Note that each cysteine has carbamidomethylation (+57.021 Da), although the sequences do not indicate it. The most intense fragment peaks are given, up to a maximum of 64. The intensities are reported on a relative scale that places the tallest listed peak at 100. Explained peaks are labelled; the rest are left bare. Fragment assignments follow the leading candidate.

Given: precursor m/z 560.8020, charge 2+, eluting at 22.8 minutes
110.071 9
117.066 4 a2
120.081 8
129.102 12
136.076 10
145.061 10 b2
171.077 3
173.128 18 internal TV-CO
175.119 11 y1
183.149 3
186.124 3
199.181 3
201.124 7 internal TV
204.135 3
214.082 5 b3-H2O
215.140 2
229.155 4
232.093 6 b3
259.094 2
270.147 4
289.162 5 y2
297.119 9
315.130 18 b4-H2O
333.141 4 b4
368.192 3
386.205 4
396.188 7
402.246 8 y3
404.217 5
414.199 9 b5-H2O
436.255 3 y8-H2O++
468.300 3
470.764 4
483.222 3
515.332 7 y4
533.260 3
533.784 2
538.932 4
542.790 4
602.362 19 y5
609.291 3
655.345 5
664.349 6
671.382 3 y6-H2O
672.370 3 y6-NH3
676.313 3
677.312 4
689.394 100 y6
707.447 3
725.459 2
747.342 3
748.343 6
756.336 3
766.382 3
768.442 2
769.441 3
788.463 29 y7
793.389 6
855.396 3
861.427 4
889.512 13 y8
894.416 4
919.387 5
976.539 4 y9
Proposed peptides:
  SGSTVSSILNR: 99%
Modifications: none | Formula: C45H81N15O18 | Precursor mass error: +0.9 ppm | Bond coverage: 9 of 10 | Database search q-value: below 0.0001 | Measured neutral mass: 1119.589 Da | Order taken from the database: S1-G2

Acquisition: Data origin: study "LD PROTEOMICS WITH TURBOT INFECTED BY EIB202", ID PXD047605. The sample derives from Scophthalmus maximus. Recorded for this sample: material: liver lipid droplets; time: 48 hours post-injection; treatment: PBS injection (control). Proteins were cut into peptides with trypsin. These are HCD spectra acquired on Q Exactive HF.